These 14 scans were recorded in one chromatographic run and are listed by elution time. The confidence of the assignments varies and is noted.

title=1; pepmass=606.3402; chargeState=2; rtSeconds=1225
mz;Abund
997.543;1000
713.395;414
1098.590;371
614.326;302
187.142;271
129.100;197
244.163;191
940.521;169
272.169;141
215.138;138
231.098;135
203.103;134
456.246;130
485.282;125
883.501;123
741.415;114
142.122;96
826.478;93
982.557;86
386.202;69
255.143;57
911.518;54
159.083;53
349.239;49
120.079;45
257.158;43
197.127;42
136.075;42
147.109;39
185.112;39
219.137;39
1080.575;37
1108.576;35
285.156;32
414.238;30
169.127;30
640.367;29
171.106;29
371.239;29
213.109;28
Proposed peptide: ITGGGLVENVPR (0.99)
Peak assignments:
* 272.169 = y2+
* 371.239 = y3+
* 485.282 = y4+
* 614.326 = y5+
* 713.395 = y6+
* 826.478 = y7+
* 883.501 = y8+
* 997.543 = y10+
* 1098.590 = y11+
* 215.138 = b2+
* 386.202 = b5+
* 255.143 = y2-NH3+
* 1080.575 = y11-H2O+
* 197.127 = b2-H2O+
* 187.142 = a2+
* 244.163 = a3+
* 285.156 = GGGL internal
* 456.246 = LVEN internal

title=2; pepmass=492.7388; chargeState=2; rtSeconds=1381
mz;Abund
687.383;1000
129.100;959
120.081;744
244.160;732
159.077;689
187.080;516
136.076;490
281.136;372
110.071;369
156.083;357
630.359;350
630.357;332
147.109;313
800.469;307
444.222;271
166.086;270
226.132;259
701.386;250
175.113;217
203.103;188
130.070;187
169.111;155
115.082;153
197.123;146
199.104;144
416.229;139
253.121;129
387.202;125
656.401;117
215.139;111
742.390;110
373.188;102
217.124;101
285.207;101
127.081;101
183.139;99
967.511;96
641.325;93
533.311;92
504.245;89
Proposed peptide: M[+15.9949]KVEIDSF (0.55)
Peak assignments:
* 166.086 = y1+
* 253.121 = y2+
* 504.245 = b4+
* 120.081 = imm F

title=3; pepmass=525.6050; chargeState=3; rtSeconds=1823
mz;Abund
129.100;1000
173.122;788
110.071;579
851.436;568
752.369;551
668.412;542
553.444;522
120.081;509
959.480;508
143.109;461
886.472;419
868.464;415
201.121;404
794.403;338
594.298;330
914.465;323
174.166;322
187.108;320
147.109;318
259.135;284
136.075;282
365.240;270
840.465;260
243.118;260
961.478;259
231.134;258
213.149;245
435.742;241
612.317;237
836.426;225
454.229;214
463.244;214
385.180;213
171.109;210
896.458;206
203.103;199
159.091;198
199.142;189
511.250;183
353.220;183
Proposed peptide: NQAAINPANTVFDAK as its M+1 isotope (0.50)
Peak assignments:
* 794.403 = y7+
* 385.180 = b4+
* 612.317 = b6+
* 201.121 = y2-NH3+
* 594.298 = b6-H2O+
* 120.081 = imm F

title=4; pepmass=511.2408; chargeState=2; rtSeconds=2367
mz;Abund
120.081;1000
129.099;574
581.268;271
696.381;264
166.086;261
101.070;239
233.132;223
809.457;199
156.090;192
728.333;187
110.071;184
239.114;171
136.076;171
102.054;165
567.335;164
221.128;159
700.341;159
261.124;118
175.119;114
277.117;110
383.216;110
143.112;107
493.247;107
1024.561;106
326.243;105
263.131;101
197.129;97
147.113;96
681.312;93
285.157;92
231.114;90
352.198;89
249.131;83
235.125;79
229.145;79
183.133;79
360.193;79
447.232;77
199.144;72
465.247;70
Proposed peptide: THIGDGFQF (0.99)
Peak assignments:
* 166.086 = y1+
* 239.114 = b2+
* 352.198 = b3+
* 581.268 = b6+
* 728.333 = b7+
* 277.117 = y2-NH3+
* 700.341 = a7+
* 101.070 = imm Q
* 110.071 = imm H
* 120.081 = imm F

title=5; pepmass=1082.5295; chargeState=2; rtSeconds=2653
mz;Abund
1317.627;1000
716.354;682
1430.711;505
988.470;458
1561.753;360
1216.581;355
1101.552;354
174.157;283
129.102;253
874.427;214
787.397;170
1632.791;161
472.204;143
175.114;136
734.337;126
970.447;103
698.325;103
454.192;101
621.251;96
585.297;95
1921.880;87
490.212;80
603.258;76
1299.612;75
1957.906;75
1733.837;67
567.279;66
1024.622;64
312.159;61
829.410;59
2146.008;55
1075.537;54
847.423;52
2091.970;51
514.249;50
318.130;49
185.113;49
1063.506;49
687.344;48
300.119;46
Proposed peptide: ISETTAMITDINSAPSEIDR (0.99)
Peak assignments:
* 716.354 = y6+
* 787.397 = y7+
* 874.427 = y8+
* 988.470 = y9+
* 1101.552 = y10+
* 1216.581 = y11+
* 1317.627 = y12+
* 1430.711 = y13+
* 1561.753 = y14+
* 1733.837 = y16+
* 734.337 = b7+
* 847.423 = b8+
* 1063.506 = b10+
* 1632.791 = b16+
* 1299.612 = y12-H2O+
* 312.159 = b3-H2O+
* 514.249 = b5-H2O+
* 829.410 = b8-H2O+
* 300.119 = SET-H2O internal
* 318.130 = SET internal

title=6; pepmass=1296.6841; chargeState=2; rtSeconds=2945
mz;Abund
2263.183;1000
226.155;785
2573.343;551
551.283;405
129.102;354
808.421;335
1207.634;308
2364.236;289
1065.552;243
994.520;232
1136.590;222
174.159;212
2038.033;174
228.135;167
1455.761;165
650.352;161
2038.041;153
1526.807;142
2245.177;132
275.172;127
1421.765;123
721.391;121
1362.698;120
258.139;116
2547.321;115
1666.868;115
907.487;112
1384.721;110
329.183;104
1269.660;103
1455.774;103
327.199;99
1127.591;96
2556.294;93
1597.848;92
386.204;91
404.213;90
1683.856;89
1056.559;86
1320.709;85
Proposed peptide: NLTPKPTSTTETIAAASVSAVFEQK as its M+1 isotope (0.99)
Peak assignments:
* 275.172 = y2+
* 404.213 = y3+
* 551.283 = y4+
* 650.352 = y5+
* 721.391 = y6+
* 808.421 = y7+
* 907.487 = y8+
* 994.520 = y9+
* 1065.552 = y10+
* 1136.590 = y11+
* 1207.634 = y12+
* 1320.709 = y13+
* 1421.765 = y14+
* 2038.033 = y20+
* 2263.183 = y22+
* 2364.236 = y23+
* 228.135 = b2+
* 329.183 = b3+
* 1384.721 = b13+
* 1455.774 = b14+
* 1526.807 = b15+
* 1597.848 = b16+
* 129.102 = y1-H2O+
* 386.204 = y3-H2O+
* 2245.177 = y22-H2O+
* 1666.868 = b17-H2O+
* 226.155 = PK internal

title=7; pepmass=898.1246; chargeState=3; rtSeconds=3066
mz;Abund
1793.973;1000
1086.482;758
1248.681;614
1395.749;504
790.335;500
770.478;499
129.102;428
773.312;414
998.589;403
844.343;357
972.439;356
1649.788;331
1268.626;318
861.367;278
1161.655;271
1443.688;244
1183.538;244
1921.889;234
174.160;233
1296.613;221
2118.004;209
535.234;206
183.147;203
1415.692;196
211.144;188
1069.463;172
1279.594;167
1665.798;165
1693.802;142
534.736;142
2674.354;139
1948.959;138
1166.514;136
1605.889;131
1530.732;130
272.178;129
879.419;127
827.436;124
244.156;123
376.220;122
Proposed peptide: RNEEEDAKNPLFSYVEPVVVASAK as its M+1 isotope (0.99)
Peak assignments:
* 376.220 = y4+
* 770.478 = y8+
* 998.589 = y10+
* 1161.655 = y11+
* 1248.681 = y12+
* 1395.749 = y13+
* 1605.889 = y15+
* 773.312 = b6+
* 844.343 = b7+
* 972.439 = b8+
* 1086.482 = b9+
* 1183.538 = b10+
* 1296.613 = b11+
* 1443.688 = b12+
* 1530.732 = b13+
* 1693.802 = b14+
* 1921.889 = b16+
* 2118.004 = b18+
* 129.102 = y1-H2O+
* 1069.463 = b9-NH3+
* 534.736 = b9-H2O++
* 535.234 = b9-NH3++
* 1166.514 = b10-NH3+
* 1279.594 = b11-NH3+
* 1268.626 = a11+
* 1415.692 = a12+
* 1665.798 = a14+
* 211.144 = PL internal

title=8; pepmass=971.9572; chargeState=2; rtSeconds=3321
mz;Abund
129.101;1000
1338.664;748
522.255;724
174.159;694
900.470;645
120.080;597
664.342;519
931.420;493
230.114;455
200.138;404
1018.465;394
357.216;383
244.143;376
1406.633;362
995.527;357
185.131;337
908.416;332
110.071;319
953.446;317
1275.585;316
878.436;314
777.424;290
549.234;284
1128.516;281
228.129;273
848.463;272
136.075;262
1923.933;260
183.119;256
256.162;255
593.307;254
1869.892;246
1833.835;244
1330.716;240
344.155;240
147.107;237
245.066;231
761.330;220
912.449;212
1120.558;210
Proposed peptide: QVEFYFSEYNLPYDK as its M+1 isotope (0.75)
Peak assignments:
* 522.255 = y4+
* 912.449 = y7+
* 1128.516 = y9+
* 1275.585 = y10+
* 129.101 = y1-H2O+
* 200.138 = a2+
* 120.080 = imm F
* 136.075 = imm Y

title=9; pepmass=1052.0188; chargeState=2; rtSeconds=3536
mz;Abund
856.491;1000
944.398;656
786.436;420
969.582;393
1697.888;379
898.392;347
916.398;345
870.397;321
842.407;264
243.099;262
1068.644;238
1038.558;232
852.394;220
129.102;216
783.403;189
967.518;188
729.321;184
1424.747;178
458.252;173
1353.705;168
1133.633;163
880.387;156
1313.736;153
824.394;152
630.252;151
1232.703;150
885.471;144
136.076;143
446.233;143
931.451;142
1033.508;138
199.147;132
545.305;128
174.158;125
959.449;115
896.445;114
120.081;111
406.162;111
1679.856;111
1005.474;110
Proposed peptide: [+26.0157]-TDYPGTENMVIPTIVNAGGK (0.35)
Peak assignments:
* 446.233 = y5+
* 545.305 = y6+
* 856.491 = y9+
* 969.582 = y10+
* 1068.644 = y11+
* 1313.736 = y13+
* 1697.888 = y17+
* 243.099 = b2+
* 406.162 = b3+
* 129.102 = y1-H2O+
* 1424.747 = y14-H2O+
* 1679.856 = y17-H2O+
* 136.076 = imm Y

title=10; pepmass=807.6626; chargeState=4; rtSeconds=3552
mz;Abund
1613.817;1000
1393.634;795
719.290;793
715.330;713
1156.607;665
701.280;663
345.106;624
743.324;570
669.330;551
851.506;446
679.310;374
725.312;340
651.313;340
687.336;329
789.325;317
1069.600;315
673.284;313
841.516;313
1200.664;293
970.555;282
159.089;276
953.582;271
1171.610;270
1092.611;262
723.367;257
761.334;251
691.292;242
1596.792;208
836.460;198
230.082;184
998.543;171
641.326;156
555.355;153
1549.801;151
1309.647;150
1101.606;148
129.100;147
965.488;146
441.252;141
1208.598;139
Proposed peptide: LPLVGGHEGAGIVVAM[+15.9949]GENVTGWEIGDYAGIK as its M+2 isotope (0.55)
Peak assignments:
* 723.367 = y7+
* 836.460 = y8+
* 965.488 = y9+
* 1208.598 = y11+
* 1309.647 = y12+
* 1101.606 = b12+
* 1200.664 = b13+
* 1393.634 = y28-NH3++
* 159.089 = imm W

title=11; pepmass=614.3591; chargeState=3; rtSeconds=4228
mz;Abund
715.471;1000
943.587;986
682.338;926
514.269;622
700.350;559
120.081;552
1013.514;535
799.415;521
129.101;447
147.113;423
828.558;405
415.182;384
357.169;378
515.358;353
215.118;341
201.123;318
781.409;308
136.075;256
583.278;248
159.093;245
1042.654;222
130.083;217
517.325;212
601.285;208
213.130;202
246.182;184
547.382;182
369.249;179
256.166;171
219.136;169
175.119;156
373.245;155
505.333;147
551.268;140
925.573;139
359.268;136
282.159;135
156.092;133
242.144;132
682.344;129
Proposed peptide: VPTTDVSVVDLTVK[+27.9949]LVK (0.90)
Peak assignments:
* 147.113 = y1+
* 246.182 = y2+
* 359.268 = y3+
* 515.358 = y4+
* 715.471 = y6+
* 828.558 = y7+
* 943.587 = y8+
* 1042.654 = y9+
* 700.350 = b7+
* 799.415 = b8+
* 1013.514 = b10+
* 129.101 = y1-H2O+
* 925.573 = y8-H2O+
* 682.338 = b7-H2O+
* 781.409 = b8-H2O+
* 201.123 = TV internal
* 256.166 = VK[+27.9949] internal
* 369.249 = VK[+27.9949]L internal
* 415.182 = PTTD internal
* 601.285 = PTTDVS internal

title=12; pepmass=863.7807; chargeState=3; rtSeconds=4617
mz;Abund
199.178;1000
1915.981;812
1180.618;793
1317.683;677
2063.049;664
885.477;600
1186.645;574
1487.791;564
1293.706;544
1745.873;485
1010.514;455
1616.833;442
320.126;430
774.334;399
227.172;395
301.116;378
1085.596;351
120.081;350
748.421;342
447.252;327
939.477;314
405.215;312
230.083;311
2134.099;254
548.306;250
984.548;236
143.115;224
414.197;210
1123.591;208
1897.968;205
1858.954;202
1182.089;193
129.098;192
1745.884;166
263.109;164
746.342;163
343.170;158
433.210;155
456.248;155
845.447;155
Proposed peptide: IINN[+0.9840]AFGIEEGLMTTVHSITATQK (0.60) or IIN[+0.9840]NAFGIEEGLMTTVHSITATQK (0.40)
The peaks do not settle the modification site.
Peak assignments (top candidate):
* 447.252 = y4+
* 548.306 = y5+
* 748.421 = y7+
* 885.477 = y8+
* 984.548 = y9+
* 1085.596 = y10+
* 1186.645 = y11+
* 1317.683 = y12+
* 1487.791 = y14+
* 1616.833 = y15+
* 1745.873 = y16+
* 1858.954 = y17+
* 1915.981 = y18+
* 2063.049 = y19+
* 2134.099 = y20+
* 1182.089 = y22++
* 456.248 = b4+
* 1897.968 = y18-H2O+
* 199.178 = a2+
* 301.116 = NN[+0.9840]A internal
* 414.197 = INN[+0.9840]A internal
* 433.210 = MTTV internal
* 120.081 = imm F

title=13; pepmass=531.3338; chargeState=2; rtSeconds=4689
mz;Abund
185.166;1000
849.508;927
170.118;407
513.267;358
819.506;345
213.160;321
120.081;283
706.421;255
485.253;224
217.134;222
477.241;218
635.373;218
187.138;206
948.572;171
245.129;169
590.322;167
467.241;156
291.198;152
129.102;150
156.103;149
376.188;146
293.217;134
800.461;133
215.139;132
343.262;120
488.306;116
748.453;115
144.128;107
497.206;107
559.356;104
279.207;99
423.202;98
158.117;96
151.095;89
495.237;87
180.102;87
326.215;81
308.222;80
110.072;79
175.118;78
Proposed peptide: IVTLFDLIK (0.99)
Peak assignments:
* 488.306 = y4+
* 635.373 = y5+
* 748.453 = y6+
* 849.508 = y7+
* 948.572 = y8+
* 213.160 = b2+
* 129.102 = y1-H2O+
* 185.166 = a2+
* 376.188 = LFD internal
* 120.081 = imm F

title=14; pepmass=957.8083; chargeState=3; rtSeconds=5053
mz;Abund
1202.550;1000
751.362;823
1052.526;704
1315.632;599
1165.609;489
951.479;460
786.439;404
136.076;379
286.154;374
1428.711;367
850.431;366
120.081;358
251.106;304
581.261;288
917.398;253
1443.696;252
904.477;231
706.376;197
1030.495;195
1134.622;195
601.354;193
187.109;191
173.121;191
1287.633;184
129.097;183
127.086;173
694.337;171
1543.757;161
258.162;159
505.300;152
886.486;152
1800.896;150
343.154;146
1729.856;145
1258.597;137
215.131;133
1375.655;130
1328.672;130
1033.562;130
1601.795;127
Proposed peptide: VWLSFTHDTDILN[+0.9840]YLTTVGLFDDGK (0.98)
Peak assignments:
* 581.261 = y5+
* 694.337 = y6+
* 751.362 = y7+
* 850.431 = y8+
* 951.479 = y9+
* 1052.526 = y10+
* 1165.609 = y11+
* 1328.672 = y12+
* 1443.696 = y13+
* 286.154 = b2+
* 1202.550 = b10+
* 1315.632 = b11+
* 1428.711 = b12+
* 187.109 = y2-NH3+
* 258.162 = a2+
* 1287.633 = a11+
* 120.081 = imm F
* 136.076 = imm Y

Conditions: enzyme=trypsin.